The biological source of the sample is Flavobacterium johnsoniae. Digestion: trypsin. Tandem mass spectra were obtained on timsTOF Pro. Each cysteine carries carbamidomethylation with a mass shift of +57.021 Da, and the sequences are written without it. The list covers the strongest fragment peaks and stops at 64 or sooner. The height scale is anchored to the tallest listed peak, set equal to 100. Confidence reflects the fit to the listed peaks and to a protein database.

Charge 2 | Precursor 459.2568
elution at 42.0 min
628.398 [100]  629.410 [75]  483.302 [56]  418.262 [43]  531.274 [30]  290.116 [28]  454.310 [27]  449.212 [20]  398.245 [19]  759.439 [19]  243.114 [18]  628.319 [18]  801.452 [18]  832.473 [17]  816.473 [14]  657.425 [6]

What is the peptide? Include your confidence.
TGMPITGIK
Confidence in the match: fairly confident

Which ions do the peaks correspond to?
290.116 is b3, 418.262 is y4, 628.398 is y6, 759.439 is y7, 816.473 is y8